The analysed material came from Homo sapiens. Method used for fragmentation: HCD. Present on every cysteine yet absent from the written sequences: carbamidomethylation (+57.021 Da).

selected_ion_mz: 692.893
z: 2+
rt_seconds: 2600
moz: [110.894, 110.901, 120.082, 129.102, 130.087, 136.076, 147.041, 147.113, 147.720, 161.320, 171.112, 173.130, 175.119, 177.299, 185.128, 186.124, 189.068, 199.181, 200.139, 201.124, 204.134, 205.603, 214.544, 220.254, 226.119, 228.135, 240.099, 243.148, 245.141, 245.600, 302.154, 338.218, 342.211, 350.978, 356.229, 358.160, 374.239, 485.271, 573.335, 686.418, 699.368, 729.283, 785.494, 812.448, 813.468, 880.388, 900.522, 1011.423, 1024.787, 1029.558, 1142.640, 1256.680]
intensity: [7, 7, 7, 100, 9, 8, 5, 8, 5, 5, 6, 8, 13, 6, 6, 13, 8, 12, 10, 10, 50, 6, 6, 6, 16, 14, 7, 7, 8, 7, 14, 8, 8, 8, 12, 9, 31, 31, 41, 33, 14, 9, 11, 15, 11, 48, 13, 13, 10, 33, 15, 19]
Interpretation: KNIEDVIAQGIGK - 0.99
Modifications: none
Formula: C60H105N17O20
Bond coverage: 10 of 12
Residues the ladder does not order: A8-Q9, G10-I11
Marked peaks:
147.11  y1
204.13  y2
374.24  y4
573.34  y6
686.42  y7
785.49  y8
900.52  y9
1029.56  y10
1142.64  y11
1256.68  y12
243.15  b2
356.23  b3
485.27  b4
699.37  b6
812.45  b7
129.10  y1-H2O
130.09  y1-NH3
186.12  y2-H2O
226.12  b2-NH3
338.22  b3-H2O
171.11  internal GI
185.13  internal IA
200.14  internal NI-CO
228.14  internal NI
358.16  internal IED